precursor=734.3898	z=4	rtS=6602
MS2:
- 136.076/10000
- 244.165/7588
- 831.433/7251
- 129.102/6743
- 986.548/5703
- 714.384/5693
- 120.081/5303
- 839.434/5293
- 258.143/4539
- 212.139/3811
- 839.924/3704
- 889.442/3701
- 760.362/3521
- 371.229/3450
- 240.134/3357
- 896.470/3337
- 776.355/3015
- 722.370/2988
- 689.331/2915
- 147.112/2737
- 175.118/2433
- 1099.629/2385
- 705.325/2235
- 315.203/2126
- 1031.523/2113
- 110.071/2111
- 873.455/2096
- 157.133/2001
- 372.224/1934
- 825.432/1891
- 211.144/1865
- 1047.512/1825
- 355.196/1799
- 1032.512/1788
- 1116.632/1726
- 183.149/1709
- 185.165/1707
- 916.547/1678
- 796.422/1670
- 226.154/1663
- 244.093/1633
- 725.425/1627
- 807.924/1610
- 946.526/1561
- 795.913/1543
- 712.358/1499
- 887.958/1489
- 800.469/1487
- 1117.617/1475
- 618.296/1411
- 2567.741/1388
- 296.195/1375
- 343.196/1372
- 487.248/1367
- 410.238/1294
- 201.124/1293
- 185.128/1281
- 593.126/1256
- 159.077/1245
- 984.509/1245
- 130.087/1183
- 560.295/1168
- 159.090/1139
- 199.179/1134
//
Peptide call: KSGEKPLLGGSLMEYAILSAIAAM(ox)NEPK
Conf.: 0.90
Modified residues: oxidation on M24
Elemental formula: C129H216N32O41S2
Explained intensity: 45%
Bond coverage: 12 of 27
Neutral mass: 2933.530 Da
Order taken from the database: K1-G10, S11-E14, S19-A20, A23-M24, N25-E26
Labelled peaks: 147.112 -> y1, 244.165 -> y2, 487.248 -> y4, 705.325 -> y6, 776.355 -> y7, 889.442 -> y8, 1047.512 -> y10, 984.509 -> y18 2+, 714.384 -> b14 2+, 795.913 -> b15 2+, 831.433 -> b16 2+, 887.958 -> b17 2+, 129.102 -> y1-H2O, 130.087 -> y1-NH3, 226.154 -> y2-H2O, 355.196 -> y3-H2O, 712.358 -> y7-CH4SO, 1032.512 -> y20-H2O 2+, 240.134 -> int(GSL-H2O), 258.143 -> int(GSL), 343.196 -> int(SAIA), 136.076 -> immonium Y, 796.422 -> b15 2+ M+1

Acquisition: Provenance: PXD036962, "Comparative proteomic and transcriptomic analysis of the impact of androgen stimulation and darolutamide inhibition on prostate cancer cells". The biological material was derived from Homo sapiens. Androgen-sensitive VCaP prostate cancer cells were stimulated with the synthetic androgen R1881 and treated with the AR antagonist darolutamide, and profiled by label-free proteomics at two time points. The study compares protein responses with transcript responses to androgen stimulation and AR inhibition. Recorded for this sample: strain: VCaP; material: prostate cancer cell line. enzyme=trypsin. Instrument: Q Exactive Plus; fragmentation: HCD.